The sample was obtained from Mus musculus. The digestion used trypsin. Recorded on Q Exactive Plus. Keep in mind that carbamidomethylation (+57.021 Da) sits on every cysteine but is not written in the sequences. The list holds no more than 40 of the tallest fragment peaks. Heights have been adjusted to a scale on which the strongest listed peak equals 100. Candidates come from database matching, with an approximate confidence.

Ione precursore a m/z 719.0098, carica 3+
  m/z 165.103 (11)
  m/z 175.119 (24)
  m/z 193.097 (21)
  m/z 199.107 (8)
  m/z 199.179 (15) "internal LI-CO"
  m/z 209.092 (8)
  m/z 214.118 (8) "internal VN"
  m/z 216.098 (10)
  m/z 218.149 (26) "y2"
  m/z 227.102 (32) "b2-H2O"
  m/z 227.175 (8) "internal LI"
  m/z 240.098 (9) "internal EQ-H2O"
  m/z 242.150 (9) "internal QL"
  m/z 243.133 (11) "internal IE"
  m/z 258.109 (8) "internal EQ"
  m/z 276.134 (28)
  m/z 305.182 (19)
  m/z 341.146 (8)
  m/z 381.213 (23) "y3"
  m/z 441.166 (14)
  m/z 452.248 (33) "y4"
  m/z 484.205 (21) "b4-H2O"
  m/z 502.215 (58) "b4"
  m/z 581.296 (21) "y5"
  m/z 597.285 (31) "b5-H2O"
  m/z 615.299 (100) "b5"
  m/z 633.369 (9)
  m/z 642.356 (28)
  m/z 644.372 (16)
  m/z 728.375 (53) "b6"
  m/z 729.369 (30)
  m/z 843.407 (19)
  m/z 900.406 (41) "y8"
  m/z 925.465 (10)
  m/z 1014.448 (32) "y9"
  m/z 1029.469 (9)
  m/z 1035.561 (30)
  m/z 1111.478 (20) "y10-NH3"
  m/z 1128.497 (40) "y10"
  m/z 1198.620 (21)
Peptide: (+42.01)-TTEQLIEAVNNGDFEAYAK
Assignment confidence: 90%
Could also be: none
Modifications: acetylation on the N-terminus | Calculated mass: 2154.0117 Da | Error: -1.9 ppm | Explained intensity: 65% | Bonds covered: 10 of 18 | Taxon: Mus musculus | Measured neutral mass: 2154.008 Da | Order not fixed by the main ion series: T1-Q4, E7-V9, G12-F14, A18-K19